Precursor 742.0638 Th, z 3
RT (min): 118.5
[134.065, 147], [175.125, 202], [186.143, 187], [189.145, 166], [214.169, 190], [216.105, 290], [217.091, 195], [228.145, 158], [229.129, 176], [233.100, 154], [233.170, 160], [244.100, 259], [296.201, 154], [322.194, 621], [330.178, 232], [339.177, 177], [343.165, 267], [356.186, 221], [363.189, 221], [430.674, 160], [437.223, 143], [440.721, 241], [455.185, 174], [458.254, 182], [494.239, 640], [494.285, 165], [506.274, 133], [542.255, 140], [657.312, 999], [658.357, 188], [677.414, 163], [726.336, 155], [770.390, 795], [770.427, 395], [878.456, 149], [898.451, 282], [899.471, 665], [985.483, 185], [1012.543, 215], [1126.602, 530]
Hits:
1. VGVTHYIELNLSQLYGDFR (almost certain)
Modified residues: none; Calculated mass: 2223.1324 Da; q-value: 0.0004; Precursor neutral mass: 2223.170 Da
Fragment ions:
[134.065, 147] "?", [175.125, 202] "y1", [186.143, 187] "?", [189.145, 166] "?", [214.169, 190] "?", [216.105, 290] "?", [217.091, 195] "?", [228.145, 158] "?", [229.129, 176] "?", [233.100, 154] "?", [233.170, 160] "?", [244.100, 259] "?", [296.201, 154] "?", [322.194, 621] "y2", [330.178, 232] "?", [339.177, 177] "?", [343.165, 267] "?", [356.186, 221] "?", [363.189, 221] "?", [430.674, 160] "?", [437.223, 143] "y3", [440.721, 241] "y7-H2O 2+", [455.185, 174] "?", [458.254, 182] "?", [494.239, 640] "y4", [494.285, 165] "b5", [506.274, 133] "?", [542.255, 140] "?", [657.312, 999] "y5", [658.357, 188] "?", [677.414, 163] "?", [726.336, 155] "?", [770.390, 795] "y6", [770.427, 395] "b7", [878.456, 149] "?", [898.451, 282] "y7", [899.471, 665] "b8", [985.483, 185] "y8", [1012.543, 215] "b9", [1126.602, 530] "b10"

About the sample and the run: The study catalogues the global proteome of the saprophytic spirochete Leptospira biflexa serovar Patoc strain Patoc 1 (Paris). It compares the proteome with that of pathogenic Leptospira interrogans by orthology analysis. The runs are gel sections of SDS-PAGE lanes of L. biflexa protein samples. Recorded for this sample: organism: Leptospira biflexa; strain: serovar Patoc strain Patoc 1 (Paris); fraction: gel section 9. Enzyme: trypsin. Spectra were acquired on Q Exactive.